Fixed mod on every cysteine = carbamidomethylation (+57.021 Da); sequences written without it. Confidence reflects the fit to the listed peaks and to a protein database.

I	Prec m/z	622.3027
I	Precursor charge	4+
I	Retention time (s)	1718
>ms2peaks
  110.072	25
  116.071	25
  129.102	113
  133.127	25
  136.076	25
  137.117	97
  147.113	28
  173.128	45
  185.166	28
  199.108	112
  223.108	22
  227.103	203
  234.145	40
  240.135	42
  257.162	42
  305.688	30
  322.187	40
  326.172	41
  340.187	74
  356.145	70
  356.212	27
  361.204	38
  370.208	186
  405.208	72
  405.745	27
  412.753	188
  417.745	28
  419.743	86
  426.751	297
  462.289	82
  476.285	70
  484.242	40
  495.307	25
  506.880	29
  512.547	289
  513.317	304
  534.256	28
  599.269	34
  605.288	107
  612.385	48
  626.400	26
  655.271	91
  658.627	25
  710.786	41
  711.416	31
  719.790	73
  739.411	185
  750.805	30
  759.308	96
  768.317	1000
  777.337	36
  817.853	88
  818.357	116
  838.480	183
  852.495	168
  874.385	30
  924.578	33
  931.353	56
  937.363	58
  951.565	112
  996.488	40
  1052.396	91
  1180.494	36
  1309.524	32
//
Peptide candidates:
* RKLDPEIVPEEKDCGDAEGNSK	0.99
Theoretical neutral mass: 2485.1755 Da
Error: +2.5 ppm
Intensity explained: 79%
Source protein: mRNA cap guanine-N(7) methyltransferase (RNMT, O43148)
Taxon: Homo sapiens
Residues the ladder does not order: R1-D4, G15-D16, G19-N20
Peak assignments:
768.317 → y14++
513.317 → b4
426.751 → b7++
512.547 → y14+++
227.103 → int(PE)
370.208 → b6++
739.411 → b6
852.495 → b7
818.357 → y15++ 13C
129.102 → y1-H2O
951.565 → b8
199.108 → int(PE-CO)
605.288 → y6
759.308 → y14-H2O++
655.271 → y12++
1052.396 → y10
817.853 → y15++
340.187 → int(PEI)
719.790 → y13++
405.208 → y4
476.285 → b8++
356.145 → int(PEE)
937.363 → y9
257.162 → b4++
710.786 → y13-H2O++
326.172 → int(LDP)
234.145 → y2
484.242 → int(PEEK)
361.204 → b6-H2O++
777.337 → y8
1180.494 → y11
599.269 → int(PEEKD)
1309.524 → y12
711.416 → a6
305.688 → b5++
874.385 → y16++
147.113 → y1
417.745 → b7-H2O++
534.256 → y5
495.307 → b4-H2O
658.627 → y18+++

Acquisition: Sampled organism(s): Homo sapiens. Sample conditions: extract: whole proteome; method: triplex SILAC (light/medium/heavy), basic reversed-phase fractionation, Q Exactive; silac mix: light DMSO, medium lenalidomide 1 uM, heavy lenalidomide 10 uM; fraction: 07. Proteins were proteolysed with trypsin. For these spectra the fragmentation method was HCD.